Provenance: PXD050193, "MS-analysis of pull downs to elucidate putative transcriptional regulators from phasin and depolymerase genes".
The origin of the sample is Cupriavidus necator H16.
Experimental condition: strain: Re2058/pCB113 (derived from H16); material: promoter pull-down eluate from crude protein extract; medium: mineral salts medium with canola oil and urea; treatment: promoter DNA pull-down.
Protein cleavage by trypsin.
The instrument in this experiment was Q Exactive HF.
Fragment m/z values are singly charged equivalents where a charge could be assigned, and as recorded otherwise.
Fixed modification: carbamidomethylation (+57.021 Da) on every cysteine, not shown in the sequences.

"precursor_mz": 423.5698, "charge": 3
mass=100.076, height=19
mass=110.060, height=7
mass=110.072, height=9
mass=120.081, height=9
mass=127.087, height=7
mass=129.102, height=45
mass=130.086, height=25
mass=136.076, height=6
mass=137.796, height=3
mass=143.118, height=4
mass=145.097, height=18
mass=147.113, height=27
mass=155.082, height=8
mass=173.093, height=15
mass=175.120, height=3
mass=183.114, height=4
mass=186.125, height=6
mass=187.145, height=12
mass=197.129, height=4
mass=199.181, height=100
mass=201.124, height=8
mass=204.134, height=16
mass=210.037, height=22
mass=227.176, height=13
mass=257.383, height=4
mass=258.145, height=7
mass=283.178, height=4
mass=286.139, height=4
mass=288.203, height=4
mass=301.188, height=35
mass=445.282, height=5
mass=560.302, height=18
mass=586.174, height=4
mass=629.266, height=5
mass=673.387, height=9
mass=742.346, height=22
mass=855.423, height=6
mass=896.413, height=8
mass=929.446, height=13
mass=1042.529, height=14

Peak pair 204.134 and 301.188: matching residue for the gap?
That is a gap of 97.054, so it matches proline (P) (residue mass 97.053).

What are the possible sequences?
LIINDRENPGK
P(correct): 0.99

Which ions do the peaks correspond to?
199.181 a2+
129.102 y1-H2O+
301.188 y3+
147.113 y1+
130.086 y1-NH3+
204.134 y2+
1042.529 y9+
227.176 b2+
929.446 y8+
155.082 PG internal
127.087 PG-CO internal
186.125 y2-H2O+
283.178 y3-H2O+

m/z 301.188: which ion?
That peak, m/z 301.188, is y3+: the last 3 residues (PGK), charge 1+.

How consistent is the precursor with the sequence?
Compared with the calculated m/z (423.5701), the error amounts to -0.7 ppm.

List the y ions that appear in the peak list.
y1, y2, y3, y8 and y9.

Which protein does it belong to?
DNA-directed RNA polymerase subunit beta (rpoB, Q0K606), residues 106 to 116.